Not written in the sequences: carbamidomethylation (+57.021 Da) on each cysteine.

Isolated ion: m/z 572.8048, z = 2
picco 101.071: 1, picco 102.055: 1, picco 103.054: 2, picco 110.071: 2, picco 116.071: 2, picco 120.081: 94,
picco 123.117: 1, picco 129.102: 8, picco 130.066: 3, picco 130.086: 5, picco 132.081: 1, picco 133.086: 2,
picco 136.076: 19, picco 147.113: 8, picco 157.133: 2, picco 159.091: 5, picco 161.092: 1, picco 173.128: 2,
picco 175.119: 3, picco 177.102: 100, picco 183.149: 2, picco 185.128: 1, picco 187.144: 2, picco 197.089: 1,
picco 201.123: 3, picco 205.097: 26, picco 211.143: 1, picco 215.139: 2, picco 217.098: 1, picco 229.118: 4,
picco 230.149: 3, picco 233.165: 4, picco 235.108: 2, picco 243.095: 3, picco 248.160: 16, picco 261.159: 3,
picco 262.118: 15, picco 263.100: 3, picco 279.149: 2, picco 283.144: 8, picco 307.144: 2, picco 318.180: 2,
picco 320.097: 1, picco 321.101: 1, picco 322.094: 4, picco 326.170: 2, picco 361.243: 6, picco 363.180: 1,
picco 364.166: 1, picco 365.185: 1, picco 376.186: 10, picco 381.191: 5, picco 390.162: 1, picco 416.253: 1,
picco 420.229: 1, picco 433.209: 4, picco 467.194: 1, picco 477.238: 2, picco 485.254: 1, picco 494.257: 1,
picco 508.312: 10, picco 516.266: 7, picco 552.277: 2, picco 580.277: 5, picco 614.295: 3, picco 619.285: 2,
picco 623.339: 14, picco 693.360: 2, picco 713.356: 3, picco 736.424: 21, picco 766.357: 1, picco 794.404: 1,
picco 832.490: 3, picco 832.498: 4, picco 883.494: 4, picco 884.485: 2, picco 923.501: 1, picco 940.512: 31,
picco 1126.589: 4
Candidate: GFGFIDFLTK (prob. 0.99)
Modifications: none
Formula: C57H81N11O14
Theoretical neutral mass: 1143.5964 Da
Bond coverage: 8 of 9
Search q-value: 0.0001
From protein: Probable RNA-binding protein 19 (rbm19, F1QF98)
Protein's organism: Danio rerio
Residues the ladder does not order: G1-F2
Fragment annotation:
177.102 a2
120.081 imm(F)
940.512 y8
205.097 b2
736.424 y6
248.160 y2
262.118 b3
623.339 y5
376.186 FID internal
508.312 y4
129.102 y1-H2O
147.113 y1
361.243 y3
130.086 y1-NH3
883.494 y7
433.209 GFID internal
233.165 FI-CO internal
229.118 ID internal
263.100 DF internal
261.159 FI internal
230.149 y2-H2O
201.123 ID-CO internal
215.139 LT internal
318.180 GFI internal
619.285 b6-H2O
187.144 LT-CO internal
235.108 DF-CO internal
766.357 b7-H2O

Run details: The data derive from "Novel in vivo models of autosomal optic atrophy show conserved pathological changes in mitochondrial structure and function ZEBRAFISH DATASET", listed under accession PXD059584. The sample was obtained from Danio rerio. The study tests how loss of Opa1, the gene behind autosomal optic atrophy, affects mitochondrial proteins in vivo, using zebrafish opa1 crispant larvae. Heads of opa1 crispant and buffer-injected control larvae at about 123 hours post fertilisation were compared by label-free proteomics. Recorded for this sample: material: larval heads. Proteolytic enzyme: trypsin. Data were collected on Q Exactive. Fragments with a clear isotope pattern were recalculated as singly charged ions.